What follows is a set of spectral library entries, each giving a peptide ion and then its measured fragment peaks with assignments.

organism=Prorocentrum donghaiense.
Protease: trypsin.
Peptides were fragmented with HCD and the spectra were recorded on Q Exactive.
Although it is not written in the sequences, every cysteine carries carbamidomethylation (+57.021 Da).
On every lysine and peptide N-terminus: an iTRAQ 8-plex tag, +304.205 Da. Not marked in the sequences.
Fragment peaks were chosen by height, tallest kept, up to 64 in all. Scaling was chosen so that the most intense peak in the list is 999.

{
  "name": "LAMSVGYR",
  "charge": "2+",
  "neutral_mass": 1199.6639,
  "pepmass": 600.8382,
  "peaks": [[110.072,96],[110.931,45],[123.251,42],[136.075,478,"Imm-Y"],[140.106,50],[141.093,169],[141.770,41],[143.100,91],[145.100,109],[145.110,88],[147.109,111],[153.108,43],[157.096,47,"internal-VG"],[158.092,184,"y1-NH3"],[159.104,48],[161.109,76],[161.968,49],[175.119,510,"y1"],[180.337,48],[193.096,207],[201.184,389],[203.084,50,"internal-AM"],[203.183,256],[205.189,67],[212.674,46],[219.192,245],[221.193,58],[296.435,45],[304.227,65],[305.210,184,"intact tag"],[321.155,65,"y2-NH3"],[378.177,194,"y3-NH3"],[390.143,52],[390.297,51,"a1"],[395.204,83,"y3"],[418.291,415,"b1"],[451.314,100],[489.329,222,"b2"],[494.275,57,"y4"],[581.302,70,"y5"],[620.362,63,"b3"],[707.403,98,"b4"],[712.339,167,"y6"],[783.378,426,"y7"],[896.462,999],[932.202,50],[982.469,60],[1054.580,92],[1055.567,53],[1056.567,183],[1058.581,65],[1060.559,66]]
}
Certainty: 99%

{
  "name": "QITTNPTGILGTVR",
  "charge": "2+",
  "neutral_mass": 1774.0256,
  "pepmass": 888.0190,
  "peaks": [[110.071,273],[136.076,160],[139.086,128],[141.093,250],[141.102,155],[143.099,303],[143.110,57],[145.100,214],[145.110,214],[147.108,403],[149.116,127],[159.104,66],[161.111,160],[163.098,77],[163.111,119],[166.101,121],[175.119,298,"y1"],[183.149,70],[201.183,825],[203.183,322],[205.190,145],[211.144,54],[219.194,551],[221.194,132],[294.180,75],[304.228,57],[305.209,345,"intact tag"],[312.190,129],[323.220,129],[376.245,494],[404.276,58],[432.260,70,"y4"],[433.268,974,"b1"],[440.277,60],[451.314,179],[468.272,78],[477.296,127],[505.289,999,"y10-H2O^2"],[518.356,60,"a2"],[545.337,69,"y5"],[546.351,178,"b2"],[576.360,193],[604.358,525],[660.349,244],[759.416,251],[858.479,65],[862.482,140,"b5"],[879.498,160,"parent-NH3^2"],[913.545,364,"y9"],[959.525,134,"b6"],[1027.576,135,"y10"],[1128.642,70,"y11"],[1169.667,334],[1170.681,366],[1229.678,302,"y12"],[1342.776,357,"y13"],[1352.758,59],[1452.807,53],[1453.799,174],[1468.817,148],[1469.784,116],[1470.819,652],[1472.841,76],[1634.916,53]]
}
Certainty: 99%

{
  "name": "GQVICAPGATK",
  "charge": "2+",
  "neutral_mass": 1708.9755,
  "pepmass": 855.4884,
  "peaks": [[105.300,45],[139.086,74],[141.093,140],[143.100,245],[143.110,52],[145.100,143],[145.109,206],[147.108,355],[149.116,83],[155.081,66,"internal-PG"],[157.097,41],[159.103,161],[161.110,83],[165.117,41],[188.110,38],[201.183,999],[203.183,305],[205.190,181],[219.193,503],[221.193,160],[223.200,68],[226.118,56,"internal-APG"],[272.104,57],[280.507,43],[305.209,275,"intact tag"],[309.154,59],[362.230,461,"b1"],[451.313,370,"y1"],[462.293,169,"a2"],[490.288,971,"b2"],[541.282,57],[552.360,195,"y2"],[557.281,49],[559.289,70],[561.361,372,"a3"],[567.802,43],[589.357,894,"b3"],[597.372,41],[630.328,51],[680.420,53,"y4"],[702.439,485,"b4"],[771.459,185],[777.473,654,"y5"],[834.477,64,"a5"],[842.502,63],[848.509,67,"y6"],[862.476,391,"b5"],[905.514,151,"a6"],[926.455,46],[933.506,404,"b6"],[1008.538,139,"y7"],[1121.613,156,"y8"],[1405.768,202],[1406.767,266],[1547.943,49]]
}
Certainty: 90%

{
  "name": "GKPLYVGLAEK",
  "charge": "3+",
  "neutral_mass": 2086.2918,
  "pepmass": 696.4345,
  "peaks": [[110.072,86],[131.798,52],[132.216,66],[139.086,112],[141.093,255],[141.103,114],[143.100,333],[145.100,207],[145.110,112],[147.108,394],[149.117,119],[157.097,78],[159.104,81],[161.110,82],[163.111,66],[165.117,96],[175.119,423],[183.149,66],[201.183,999],[203.183,352],[205.189,122],[219.194,501],[221.194,211],[223.200,73],[304.224,54],[305.211,432,"intact tag"],[323.222,72],[362.230,256,"b1"],[374.210,86],[397.770,434,"b2^2"],[418.293,618],[451.315,377,"y1"],[471.463,55],[488.838,122],[490.327,80],[502.838,244,"b4^2"],[517.363,89],[547.042,52],[564.316,55],[570.369,362],[580.361,83,"y2"],[584.367,404,"b5^2"],[633.897,87,"b6^2"],[651.391,285,"y3"],[656.835,71],[662.412,206,"b7^2"],[669.330,78],[686.348,104],[686.851,218],[689.375,900],[703.430,90],[786.485,70],[794.529,88,"b2"],[804.400,256],[821.497,288,"y5"],[875.439,232],[892.549,243],[905.495,65],[920.563,84,"y6"],[974.507,274],[1087.598,345],[1293.765,87,"y9"],[1682.214,72],[2055.069,79]]
}
Certainty: 99%